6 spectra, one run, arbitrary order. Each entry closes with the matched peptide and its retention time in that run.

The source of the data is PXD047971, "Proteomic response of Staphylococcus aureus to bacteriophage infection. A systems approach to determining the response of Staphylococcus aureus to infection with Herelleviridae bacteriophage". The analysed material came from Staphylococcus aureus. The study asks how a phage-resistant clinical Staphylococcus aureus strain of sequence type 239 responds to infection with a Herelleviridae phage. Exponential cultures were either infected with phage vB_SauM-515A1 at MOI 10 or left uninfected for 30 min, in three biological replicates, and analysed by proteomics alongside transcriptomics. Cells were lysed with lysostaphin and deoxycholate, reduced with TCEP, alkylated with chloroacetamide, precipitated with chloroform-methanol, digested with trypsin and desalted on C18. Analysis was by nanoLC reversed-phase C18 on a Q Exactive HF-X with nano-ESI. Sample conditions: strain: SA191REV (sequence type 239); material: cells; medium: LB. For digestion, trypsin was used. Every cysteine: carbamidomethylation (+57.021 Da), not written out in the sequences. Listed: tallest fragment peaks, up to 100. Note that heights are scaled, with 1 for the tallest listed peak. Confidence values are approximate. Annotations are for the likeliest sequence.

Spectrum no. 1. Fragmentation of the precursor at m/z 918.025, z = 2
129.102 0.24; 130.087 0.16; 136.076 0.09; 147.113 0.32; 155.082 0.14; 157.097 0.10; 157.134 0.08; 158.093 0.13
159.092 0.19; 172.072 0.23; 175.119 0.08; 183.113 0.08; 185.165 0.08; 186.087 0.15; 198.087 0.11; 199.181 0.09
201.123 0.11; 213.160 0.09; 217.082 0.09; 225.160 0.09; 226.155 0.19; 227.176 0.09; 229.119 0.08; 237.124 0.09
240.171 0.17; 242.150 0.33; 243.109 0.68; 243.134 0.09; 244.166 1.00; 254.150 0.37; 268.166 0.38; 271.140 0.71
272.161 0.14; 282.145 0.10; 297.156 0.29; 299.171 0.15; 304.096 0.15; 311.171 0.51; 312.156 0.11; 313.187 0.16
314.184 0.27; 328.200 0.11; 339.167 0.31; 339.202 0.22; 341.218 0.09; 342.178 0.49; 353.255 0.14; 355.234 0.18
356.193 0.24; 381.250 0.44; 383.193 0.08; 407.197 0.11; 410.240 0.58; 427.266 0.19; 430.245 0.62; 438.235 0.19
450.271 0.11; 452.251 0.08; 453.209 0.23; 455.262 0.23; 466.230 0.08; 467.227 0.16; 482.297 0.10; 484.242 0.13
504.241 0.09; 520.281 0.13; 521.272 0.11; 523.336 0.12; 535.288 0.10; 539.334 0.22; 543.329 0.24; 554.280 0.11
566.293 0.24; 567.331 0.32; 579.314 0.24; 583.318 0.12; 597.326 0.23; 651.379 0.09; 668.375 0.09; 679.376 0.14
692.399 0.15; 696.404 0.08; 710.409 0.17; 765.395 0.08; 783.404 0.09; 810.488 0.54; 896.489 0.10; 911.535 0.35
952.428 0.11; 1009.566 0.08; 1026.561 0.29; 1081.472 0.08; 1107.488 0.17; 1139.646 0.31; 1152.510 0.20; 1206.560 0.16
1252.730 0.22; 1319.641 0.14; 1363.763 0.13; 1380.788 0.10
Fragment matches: a2 at 129.102, y1-NH3 at 130.087, y1 at 147.113, b2 at 157.097, imm W at 159.092, y2-H2O at 226.155, internal GNA at 243.109, y2 at 244.166, internal PGI at 268.166, b3 at 271.140, internal NAL at 299.171, internal ALQ at 313.187, a4 at 314.184, b4 at 342.178, internal LQL at 355.234, internal GNAL at 356.193, internal PGIL at 381.250, a5 at 427.266, y3 at 430.245, b5-NH3 at 438.235, b5 at 455.262, y4 at 543.329, b6-NH3 at 566.293, internal PGILW at 567.331, b6 at 583.318, b7-NH3 at 679.376, b7 at 696.404, y7 at 810.488, y8 at 911.535, y9 at 1026.561, y10 at 1139.646, y11 at 1252.730, y12-NH3 at 1363.763, y12 at 1380.788
Sequence: VGNALQLLDTPGILWPK
Match confidence: almost certain
Other contenders: nothing close
Looks chimeric with: ASLIEAVAETSDELMEK, charge 2, m/z 918.45; its peaks: b3 at 272.161, y3 at 407.197, y4 at 520.281, y8 at 952.428, y9 at 1081.472, y10 at 1152.510
RT: 114.8 min

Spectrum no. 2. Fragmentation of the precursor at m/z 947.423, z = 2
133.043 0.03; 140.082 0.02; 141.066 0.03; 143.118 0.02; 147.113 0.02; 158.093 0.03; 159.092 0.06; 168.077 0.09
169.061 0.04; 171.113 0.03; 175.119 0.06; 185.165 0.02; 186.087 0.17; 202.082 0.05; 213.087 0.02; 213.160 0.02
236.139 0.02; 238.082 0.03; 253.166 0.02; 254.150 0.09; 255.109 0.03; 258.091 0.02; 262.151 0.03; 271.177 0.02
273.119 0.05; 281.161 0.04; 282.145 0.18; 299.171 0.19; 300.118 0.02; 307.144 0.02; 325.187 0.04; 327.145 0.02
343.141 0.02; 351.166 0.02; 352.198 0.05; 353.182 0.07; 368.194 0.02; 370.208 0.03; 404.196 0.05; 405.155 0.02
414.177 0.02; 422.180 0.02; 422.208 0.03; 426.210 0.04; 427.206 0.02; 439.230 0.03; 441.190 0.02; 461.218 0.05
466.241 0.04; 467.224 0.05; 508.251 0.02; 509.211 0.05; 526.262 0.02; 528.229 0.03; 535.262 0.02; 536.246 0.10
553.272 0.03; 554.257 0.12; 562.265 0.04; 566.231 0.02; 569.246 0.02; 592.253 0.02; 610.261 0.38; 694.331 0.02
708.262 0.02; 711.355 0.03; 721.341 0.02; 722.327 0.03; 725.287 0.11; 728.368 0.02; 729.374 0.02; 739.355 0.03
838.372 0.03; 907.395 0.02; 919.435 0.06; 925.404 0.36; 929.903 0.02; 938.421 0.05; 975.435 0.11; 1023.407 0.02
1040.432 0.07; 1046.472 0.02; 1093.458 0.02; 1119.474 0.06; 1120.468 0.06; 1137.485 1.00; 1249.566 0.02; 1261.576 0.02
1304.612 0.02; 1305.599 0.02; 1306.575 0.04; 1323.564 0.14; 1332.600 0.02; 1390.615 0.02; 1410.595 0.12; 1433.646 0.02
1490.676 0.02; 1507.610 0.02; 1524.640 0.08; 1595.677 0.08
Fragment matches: imm C(cam) at 133.043, internal GI-CO at 143.118, a2 at 158.093, imm W at 159.092, b2-H2O at 168.077, b2-NH3 at 169.061, internal GI at 171.113, y1 at 175.119, b2 at 186.087, internal NS at 202.082, internal PD at 213.087, internal ANS-H2O at 255.109, y2 at 262.151, a3 at 271.177, internal ANS at 273.119, b3-H2O at 281.161, b3-NH3 at 282.145, b3 at 299.171, internal PDS at 300.118, b4-H2O at 352.198, b4-NH3 at 353.182, b4 at 370.208, y3-NH3 at 405.155, y3 at 422.180, b5-H2O at 466.241, b5-NH3 at 467.224, y4 at 509.211, internal PDSID at 528.229, b6-H2O at 553.272, b6-NH3 at 554.257, y10^2 at 569.246, y5-H2O at 592.253, y5 at 610.261, y6-NH3 at 708.262, y6 at 725.287, b7-H2O at 739.355, y7 at 838.372, y8-H2O at 907.395, y8 at 925.404, p-H2O^2 at 938.421, y9-NH3 at 1023.407, y9 at 1040.432, y10-H2O at 1119.474, y10-NH3 at 1120.468, y10 at 1137.485, y11 at 1323.564, y12 at 1410.595, y13-NH3 at 1507.610, y13 at 1524.640, y14 at 1595.677
Sequence: QGIANSWPDSIDTSCSR
Match confidence: almost certain
Other contenders: nothing close
RT: 71.7 min

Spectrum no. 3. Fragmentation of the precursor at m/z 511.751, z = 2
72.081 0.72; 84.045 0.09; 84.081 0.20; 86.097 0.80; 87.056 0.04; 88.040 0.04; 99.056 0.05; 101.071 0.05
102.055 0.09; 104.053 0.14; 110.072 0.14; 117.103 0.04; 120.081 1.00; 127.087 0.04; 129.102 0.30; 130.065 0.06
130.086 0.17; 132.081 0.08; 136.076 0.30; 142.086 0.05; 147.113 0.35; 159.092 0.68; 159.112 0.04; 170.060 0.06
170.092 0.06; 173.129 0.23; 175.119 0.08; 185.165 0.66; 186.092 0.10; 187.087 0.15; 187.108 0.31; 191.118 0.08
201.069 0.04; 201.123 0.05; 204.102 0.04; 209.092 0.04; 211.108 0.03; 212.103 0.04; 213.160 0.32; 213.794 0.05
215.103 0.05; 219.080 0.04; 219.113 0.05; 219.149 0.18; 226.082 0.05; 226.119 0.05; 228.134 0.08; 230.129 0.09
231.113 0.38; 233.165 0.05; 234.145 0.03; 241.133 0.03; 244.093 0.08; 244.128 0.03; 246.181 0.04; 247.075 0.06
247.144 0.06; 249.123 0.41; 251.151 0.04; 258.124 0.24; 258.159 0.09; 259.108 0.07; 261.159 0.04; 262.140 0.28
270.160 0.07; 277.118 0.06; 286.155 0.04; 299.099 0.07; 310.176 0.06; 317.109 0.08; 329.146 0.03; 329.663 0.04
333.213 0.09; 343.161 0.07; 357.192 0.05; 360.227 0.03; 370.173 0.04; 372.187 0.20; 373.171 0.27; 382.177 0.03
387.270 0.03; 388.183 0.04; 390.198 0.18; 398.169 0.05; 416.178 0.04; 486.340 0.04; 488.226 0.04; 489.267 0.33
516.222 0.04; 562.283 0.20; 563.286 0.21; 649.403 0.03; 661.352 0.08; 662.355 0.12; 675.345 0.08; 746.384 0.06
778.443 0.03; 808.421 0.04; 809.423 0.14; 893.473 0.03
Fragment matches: imm V at 72.081, imm E-H2O at 84.045, imm K-NH3 at 84.081, imm D at 88.040, imm Q at 101.071, a1 at 102.055, imm F at 120.081, y1-H2O at 129.102, y1-NH3 at 130.086, y1 at 147.113, imm W at 159.092, y2-H2O at 244.128, a2 at 249.123, b2-H2O at 259.108, y2 at 262.140, b2 at 277.118, y5-NH3^2 at 329.663, internal VQD at 343.161, internal AWV at 357.192, y3-H2O at 372.187, y3-NH3 at 373.171, y3 at 390.198, y4 at 489.267, b4-H2O at 516.222, y5 at 675.345, y6 at 746.384
Sequence: EFAWVQDK
Match confidence: almost certain
Other contenders: nothing close
Looks chimeric with: VLFVGGDSVK, charge 2, m/z 510.79; its peaks: b2 at 213.160, y2 at 246.181, y3 at 333.213, b3 at 360.227, y6 at 562.283, y7 at 661.352, y8 at 808.421
RT: 67.0 min

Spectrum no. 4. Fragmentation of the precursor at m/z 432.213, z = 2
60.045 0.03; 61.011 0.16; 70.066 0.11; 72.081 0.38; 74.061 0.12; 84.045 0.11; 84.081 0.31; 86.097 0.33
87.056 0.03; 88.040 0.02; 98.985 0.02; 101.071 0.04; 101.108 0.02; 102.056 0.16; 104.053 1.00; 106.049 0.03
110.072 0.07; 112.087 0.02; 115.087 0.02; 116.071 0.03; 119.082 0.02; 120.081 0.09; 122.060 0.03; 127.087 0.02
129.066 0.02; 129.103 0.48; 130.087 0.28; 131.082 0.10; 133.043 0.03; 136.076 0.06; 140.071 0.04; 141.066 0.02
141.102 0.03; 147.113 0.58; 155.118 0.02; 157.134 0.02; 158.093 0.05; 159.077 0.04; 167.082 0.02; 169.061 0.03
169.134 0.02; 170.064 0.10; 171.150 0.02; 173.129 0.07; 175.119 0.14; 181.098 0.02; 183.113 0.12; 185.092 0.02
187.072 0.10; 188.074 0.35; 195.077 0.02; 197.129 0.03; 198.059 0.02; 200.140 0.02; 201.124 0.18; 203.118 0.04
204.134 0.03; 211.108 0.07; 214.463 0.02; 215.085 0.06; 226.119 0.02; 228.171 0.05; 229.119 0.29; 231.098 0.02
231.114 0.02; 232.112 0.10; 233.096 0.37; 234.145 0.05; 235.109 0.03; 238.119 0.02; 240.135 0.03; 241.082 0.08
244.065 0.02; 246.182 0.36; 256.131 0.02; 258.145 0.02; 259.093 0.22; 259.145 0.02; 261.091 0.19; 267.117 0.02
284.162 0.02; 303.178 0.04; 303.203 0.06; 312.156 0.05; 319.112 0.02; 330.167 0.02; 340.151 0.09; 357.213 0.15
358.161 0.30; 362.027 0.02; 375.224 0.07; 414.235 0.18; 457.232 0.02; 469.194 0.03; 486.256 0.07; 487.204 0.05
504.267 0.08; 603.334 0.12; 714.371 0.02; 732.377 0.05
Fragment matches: imm V at 72.081, imm E-H2O at 84.045, imm K-NH3 at 84.081, imm K at 101.108, imm E at 102.056, imm M at 104.053, y1-H2O at 129.103, y1-NH3 at 130.087, y1 at 147.113, y2-H2O at 228.171, a2 at 233.096, y2 at 246.182, b2 at 261.091, internal EVE-H2O at 340.151, y3-H2O at 357.213, internal EVE at 358.161, y3 at 375.224, internal VEEV at 457.232, y4-H2O at 486.256, internal EVEE at 487.204, y4 at 504.267, y5 at 603.334, y6-H2O at 714.371, y6 at 732.377
Sequence: MEVEEVK
Match confidence: almost certain
Other contenders: nothing close
RT: 43.1 min

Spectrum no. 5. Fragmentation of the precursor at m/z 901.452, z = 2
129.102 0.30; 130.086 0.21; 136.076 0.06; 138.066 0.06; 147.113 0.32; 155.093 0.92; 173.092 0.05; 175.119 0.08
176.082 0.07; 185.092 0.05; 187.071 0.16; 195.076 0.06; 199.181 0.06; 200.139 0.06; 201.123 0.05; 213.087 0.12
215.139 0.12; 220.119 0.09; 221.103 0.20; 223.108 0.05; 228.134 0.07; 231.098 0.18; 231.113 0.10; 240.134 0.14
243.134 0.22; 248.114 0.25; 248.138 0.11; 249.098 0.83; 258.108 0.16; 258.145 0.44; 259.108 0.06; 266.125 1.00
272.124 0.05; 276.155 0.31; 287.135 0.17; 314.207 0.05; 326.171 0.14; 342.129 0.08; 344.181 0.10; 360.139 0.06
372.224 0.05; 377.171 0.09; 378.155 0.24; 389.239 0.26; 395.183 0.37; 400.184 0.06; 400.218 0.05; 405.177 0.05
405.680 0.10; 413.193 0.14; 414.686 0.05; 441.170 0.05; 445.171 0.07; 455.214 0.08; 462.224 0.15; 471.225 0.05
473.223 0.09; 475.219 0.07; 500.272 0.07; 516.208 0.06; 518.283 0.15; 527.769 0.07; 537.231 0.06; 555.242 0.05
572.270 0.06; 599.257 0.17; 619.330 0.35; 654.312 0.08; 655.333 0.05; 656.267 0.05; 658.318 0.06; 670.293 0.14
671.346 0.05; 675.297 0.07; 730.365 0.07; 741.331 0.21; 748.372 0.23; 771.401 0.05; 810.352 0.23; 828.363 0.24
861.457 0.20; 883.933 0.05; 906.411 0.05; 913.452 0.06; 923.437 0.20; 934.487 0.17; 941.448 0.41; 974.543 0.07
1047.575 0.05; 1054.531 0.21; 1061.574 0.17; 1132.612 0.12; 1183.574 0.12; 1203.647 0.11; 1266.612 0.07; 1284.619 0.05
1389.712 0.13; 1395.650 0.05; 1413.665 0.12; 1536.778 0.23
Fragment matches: y1-H2O at 129.102, y1-NH3 at 130.086, y1 at 147.113, internal GE at 187.071, internal SL at 201.123, internal ET-H2O at 213.087, internal LE-CO at 215.139, internal ET at 231.098, internal LE at 243.134, b2-H2O at 248.114, b2-NH3 at 249.098, internal GEA at 258.108, y2-H2O at 258.145, b2 at 266.125, internal EAA at 272.124, y2 at 276.155, internal SLL at 314.207, internal LET-H2O at 326.171, internal ETE-H2O at 342.129, internal LET at 344.181, internal ETE at 360.139, y3 at 389.239, b3-H2O at 395.183, internal FGEA at 405.177, b8-H2O^2 at 405.680, b3 at 413.193, b8^2 at 414.686, b9-H2O^2 at 462.224, b9^2 at 471.225, internal LETE at 473.223, y4-H2O at 500.272, y4 at 518.283, b10^2 at 527.769, b5 at 599.257, y5 at 619.330, b6 at 670.293, y6-H2O at 730.365, b7 at 741.331, y6 at 748.372, b8-H2O at 810.352, b8 at 828.363, y7 at 861.457, a9 at 913.452, b9-H2O at 923.437, b9 at 941.448, y8 at 974.543, b10 at 1054.531, y9 at 1061.574, y10 at 1132.612, b11 at 1183.574, y11 at 1203.647, b12-H2O at 1266.612, b12 at 1284.619, y13 at 1389.712, b13-H2O at 1395.650, b13 at 1413.665, y14 at 1536.778
Sequence: HQFGEAASLLETEIEK
Match confidence: almost certain
Other contenders: nothing close
RT: 82.4 min

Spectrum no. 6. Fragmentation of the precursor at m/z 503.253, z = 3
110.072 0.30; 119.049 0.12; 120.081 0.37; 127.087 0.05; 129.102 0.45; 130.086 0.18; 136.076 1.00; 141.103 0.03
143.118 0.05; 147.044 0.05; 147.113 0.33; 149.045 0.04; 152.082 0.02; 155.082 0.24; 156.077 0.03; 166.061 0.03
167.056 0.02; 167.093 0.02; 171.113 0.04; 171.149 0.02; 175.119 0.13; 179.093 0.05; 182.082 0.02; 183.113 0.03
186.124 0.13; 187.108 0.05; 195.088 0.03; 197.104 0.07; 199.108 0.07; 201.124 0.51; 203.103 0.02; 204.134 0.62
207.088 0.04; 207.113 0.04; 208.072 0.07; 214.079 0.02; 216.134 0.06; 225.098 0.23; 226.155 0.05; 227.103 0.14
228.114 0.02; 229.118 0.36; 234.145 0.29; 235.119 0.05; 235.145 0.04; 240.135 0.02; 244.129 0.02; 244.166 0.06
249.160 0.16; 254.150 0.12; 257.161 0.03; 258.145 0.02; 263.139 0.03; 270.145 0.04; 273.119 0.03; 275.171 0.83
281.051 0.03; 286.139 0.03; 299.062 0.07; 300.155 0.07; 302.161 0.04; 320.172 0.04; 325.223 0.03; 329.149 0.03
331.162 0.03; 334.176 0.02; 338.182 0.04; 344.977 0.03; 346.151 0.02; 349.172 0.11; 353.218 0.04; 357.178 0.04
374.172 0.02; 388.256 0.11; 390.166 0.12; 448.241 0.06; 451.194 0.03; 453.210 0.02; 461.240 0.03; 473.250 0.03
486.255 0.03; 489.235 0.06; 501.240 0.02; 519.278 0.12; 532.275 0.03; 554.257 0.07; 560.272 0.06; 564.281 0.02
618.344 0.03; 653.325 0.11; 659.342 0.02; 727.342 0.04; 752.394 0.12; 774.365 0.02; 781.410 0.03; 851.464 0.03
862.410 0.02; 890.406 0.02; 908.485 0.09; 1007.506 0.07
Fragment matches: imm H at 110.072, y1-H2O at 129.102, y1-NH3 at 130.086, imm Y at 136.076, y1 at 147.113, y2-H2O at 216.134, y2 at 234.145, a2 at 249.160, internal AVD at 286.139, internal LSH-H2O at 320.172, y3-H2O at 331.162, internal YVA at 334.176, internal LSH at 338.182, y3 at 349.172, internal PEY at 390.166, y4 at 448.241, internal SHPE at 451.194, internal PEYV at 489.235, y5 at 519.278, internal PEYVA at 560.272, y6 at 618.344, internal PEYVAV at 659.342, b6 at 727.342, y7 at 781.410, a7 at 862.410, b7 at 890.406, y9 at 1007.506
Sequence: YLSHPEYVAVDSK
Match confidence: almost certain
Other contenders: nothing close
RT: 52.9 min